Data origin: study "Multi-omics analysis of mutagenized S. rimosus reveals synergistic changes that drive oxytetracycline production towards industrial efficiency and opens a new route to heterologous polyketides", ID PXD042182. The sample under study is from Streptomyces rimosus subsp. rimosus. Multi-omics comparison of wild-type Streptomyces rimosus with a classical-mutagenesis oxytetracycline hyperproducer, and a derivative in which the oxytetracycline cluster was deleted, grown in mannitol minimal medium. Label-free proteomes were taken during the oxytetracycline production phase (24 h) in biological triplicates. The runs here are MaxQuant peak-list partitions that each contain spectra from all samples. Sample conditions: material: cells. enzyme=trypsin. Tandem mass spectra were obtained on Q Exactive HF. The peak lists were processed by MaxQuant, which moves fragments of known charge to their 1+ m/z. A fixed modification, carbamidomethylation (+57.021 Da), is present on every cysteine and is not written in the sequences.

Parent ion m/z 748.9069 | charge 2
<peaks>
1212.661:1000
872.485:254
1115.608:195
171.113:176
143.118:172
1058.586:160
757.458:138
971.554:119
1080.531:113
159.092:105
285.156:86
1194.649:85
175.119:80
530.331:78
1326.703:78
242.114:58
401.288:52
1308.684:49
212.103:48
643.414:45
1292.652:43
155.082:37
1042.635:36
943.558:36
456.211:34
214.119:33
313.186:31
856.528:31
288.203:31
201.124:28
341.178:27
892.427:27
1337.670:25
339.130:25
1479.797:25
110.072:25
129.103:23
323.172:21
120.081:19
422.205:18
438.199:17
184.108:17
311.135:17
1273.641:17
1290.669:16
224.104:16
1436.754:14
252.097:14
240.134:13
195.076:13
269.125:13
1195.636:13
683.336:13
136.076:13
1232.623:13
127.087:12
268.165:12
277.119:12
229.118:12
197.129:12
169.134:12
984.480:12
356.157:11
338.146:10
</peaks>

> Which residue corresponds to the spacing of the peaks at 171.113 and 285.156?
The two peaks differ by 114.043; this matches asparagine (N), residue mass 114.043.

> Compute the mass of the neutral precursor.
(m/z − 1.00728) × 2 = 1495.799 Da.

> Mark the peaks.
mz,ion
175.119,y1
288.203,y2
401.288,y3
530.331,y4
643.414,y5
757.458,y6
872.485,y7
971.554,y8
1058.586,y9
1115.608,y10
1212.661,y11
1326.703,y12
171.113,b2
285.156,b3
1194.649,y11-H2O
1195.636,y11-NH3
1308.684,y12-H2O
422.205,b5-NH3
143.118,a2
127.087,internal-PG-CO
155.082,internal-PG
184.108,internal-NP-CO
212.103,internal-NP
214.119,internal-VN
224.104,internal-PGS-H2O
242.114,internal-PGS
269.125,internal-NPG
356.157,internal-NPGS
456.211,internal-PGSVD

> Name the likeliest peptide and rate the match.
AVNPGSVDNIELLR (prob. 0.99)

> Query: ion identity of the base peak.
That's y11 at m/z 1212.661, in other words the last 11 residues (PGSVDNIELLR), charge 1+.